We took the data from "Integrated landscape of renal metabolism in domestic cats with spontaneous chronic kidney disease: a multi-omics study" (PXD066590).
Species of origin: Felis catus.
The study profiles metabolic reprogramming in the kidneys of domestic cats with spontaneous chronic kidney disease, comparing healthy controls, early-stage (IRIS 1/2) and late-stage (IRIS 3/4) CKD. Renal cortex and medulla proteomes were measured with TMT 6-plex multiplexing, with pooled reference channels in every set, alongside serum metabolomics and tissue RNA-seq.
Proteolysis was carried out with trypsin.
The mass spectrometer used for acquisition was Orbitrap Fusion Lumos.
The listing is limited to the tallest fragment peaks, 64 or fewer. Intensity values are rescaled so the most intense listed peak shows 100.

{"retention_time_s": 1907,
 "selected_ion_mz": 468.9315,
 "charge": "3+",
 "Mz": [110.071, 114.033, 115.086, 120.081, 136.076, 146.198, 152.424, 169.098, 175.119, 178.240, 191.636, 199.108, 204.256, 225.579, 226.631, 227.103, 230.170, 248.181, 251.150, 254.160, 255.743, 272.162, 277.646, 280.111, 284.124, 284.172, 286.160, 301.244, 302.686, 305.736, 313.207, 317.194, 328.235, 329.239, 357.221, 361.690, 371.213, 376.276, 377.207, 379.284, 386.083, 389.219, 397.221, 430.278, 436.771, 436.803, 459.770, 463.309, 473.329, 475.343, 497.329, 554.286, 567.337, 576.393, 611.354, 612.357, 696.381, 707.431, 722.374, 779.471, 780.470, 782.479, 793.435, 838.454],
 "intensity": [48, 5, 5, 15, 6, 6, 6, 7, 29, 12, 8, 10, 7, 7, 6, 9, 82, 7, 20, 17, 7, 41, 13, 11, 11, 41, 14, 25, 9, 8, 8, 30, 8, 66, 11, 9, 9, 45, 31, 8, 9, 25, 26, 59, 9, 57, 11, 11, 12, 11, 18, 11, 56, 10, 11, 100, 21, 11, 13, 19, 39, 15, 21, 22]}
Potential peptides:
1. (+229.16)-VPADPEHLAAR	99%
Modifications: a TMT 6/10/11-plex tag on the N-terminus
Formula: C59[13C]4H102N17[15N]O18
Theoretical neutral mass: 1403.7724 Da
Error: +0.2 ppm
Matched intensity: 54%
Bond coverage: 8 of 10
Species: Felis catus
Measured neutral mass: 1403.773 Da
Order not shown by the fragments: P2-A3
Assignments: imm. H (110.071); int. PA (169.098); y1 (175.119); int. PE-CO (199.108); int. PE (227.103); whole tag (230.170); int. HL (251.150); int. PAD (284.124); y5(2+) (284.172); a1 (301.244); y3 (317.194); b1 (329.239); y7(2+) (397.221); y4 (430.278); b3 (497.329); y5 (567.337); b4 (612.357); y6 (696.381); y7 (793.435); b6 (838.454)